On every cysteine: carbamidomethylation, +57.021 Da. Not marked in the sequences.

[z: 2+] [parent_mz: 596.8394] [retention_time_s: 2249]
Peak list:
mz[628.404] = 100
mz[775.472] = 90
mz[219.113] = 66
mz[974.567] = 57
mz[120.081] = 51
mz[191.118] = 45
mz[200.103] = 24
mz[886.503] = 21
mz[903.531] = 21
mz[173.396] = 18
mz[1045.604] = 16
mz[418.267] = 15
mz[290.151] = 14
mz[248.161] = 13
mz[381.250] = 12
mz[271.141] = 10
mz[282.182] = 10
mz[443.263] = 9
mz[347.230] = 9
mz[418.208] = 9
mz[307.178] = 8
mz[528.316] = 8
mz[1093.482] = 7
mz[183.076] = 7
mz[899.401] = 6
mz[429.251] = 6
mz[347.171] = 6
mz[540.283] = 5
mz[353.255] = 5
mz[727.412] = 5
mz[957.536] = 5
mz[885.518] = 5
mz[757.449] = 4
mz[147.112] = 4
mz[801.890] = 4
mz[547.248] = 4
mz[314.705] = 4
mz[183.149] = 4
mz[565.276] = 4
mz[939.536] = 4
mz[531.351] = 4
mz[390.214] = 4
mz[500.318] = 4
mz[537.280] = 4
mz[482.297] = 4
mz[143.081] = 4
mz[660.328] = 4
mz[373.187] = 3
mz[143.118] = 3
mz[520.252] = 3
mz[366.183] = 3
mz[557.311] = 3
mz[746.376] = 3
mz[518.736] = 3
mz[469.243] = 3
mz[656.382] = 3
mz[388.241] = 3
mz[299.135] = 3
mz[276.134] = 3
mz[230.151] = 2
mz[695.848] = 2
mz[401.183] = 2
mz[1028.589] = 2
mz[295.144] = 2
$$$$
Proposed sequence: FAAQFPIAVTK, 99%
Mods: none
Chemical formula: C58H89N13O14
Calculated monoisotopic mass: 1191.6652 Da
Precursor mass error: -0.8 ppm
Matched intensity: 83%
Cleavages seen: 10 of 10
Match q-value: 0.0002
From protein: NAD-specific glutamate dehydrogenase (gdhB, A0A0D8FYP6)
Residues: 174-184
Observed mass: 1191.664 Da
Termini: one end was not made by the enzyme
Residues the ladder does not order: none
Peak annotations: 120.08 Imm-F; 143.08 internal-AA; 147.11 y1; 191.12 a2; 200.10 internal-AQ; 219.11 b2; 230.15 y2-18; 248.16 y2; 271.14 internal-AAQ; 276.13 internal-QF; 282.18 internal-PIA; 290.15 b3; 314.71 y6^2+; 347.17 internal-AQF; 347.23 y3; 373.19 internal-QFP; 381.25 internal-PIAV; 388.24 y7^2+; 390.21 a4; 401.18 b4-17; 418.21 b4; 418.27 y4; 429.25 internal-FPIA; 443.26 y8-18^2+; 482.30 internal-PIAVT; 531.35 y5; 537.28 a5; 565.28 b5; 628.40 y6; 775.47 y7; 885.52 y8-18; 886.50 y8-17; 903.53 y8; 957.54 y9-17; 974.57 y9; 1045.60 y10

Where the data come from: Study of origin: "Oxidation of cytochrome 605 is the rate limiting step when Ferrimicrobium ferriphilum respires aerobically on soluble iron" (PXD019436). Source species: Ferrimicrobium acidiphilum DSM 19497. The sample: run type: fraction series; strain: DSM 19497; material: cells; fraction: basic reverse phase fraction 02. The protein sample was treated with trypsin for digestion. MS2 spectra: HCD, acquired on Orbitrap Fusion.